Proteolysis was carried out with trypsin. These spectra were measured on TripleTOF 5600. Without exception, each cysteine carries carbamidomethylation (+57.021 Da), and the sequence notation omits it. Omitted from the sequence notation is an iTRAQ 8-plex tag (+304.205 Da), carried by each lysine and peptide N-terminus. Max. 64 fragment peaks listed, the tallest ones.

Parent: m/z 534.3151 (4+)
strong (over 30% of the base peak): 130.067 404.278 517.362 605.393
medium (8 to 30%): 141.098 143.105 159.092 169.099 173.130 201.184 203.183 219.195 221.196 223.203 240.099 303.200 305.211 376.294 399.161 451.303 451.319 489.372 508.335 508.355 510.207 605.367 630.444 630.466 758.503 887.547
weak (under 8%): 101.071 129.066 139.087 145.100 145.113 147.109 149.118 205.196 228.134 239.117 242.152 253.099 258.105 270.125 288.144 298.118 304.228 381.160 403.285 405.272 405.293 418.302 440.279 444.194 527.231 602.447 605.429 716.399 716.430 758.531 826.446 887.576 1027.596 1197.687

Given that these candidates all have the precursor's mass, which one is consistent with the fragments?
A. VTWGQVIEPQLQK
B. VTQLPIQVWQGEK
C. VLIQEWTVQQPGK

The peptide is VLIQEWTVQQPGK (C). Tally of matched b and y ions: 2 for A, 2 for B and 9 for C.

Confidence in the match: 99%
Peak labels: 404.278 -> b1 | 517.362 -> b2 | 605.393 -> y3 | 508.335 -> y2 | 159.092 -> imm(W) | 305.211 -> intact tag | 451.319 -> y1 | 630.444 -> b3 | 489.372 -> a2 | 887.547 -> b5 | 303.200 -> y3++ | 758.503 -> b4 | 240.099 -> QE-H2O internal | 258.105 -> QE internal | 716.430 -> y4-NH3 | 101.071 -> imm(Q) | 228.134 -> VQ internal | 602.447 -> a3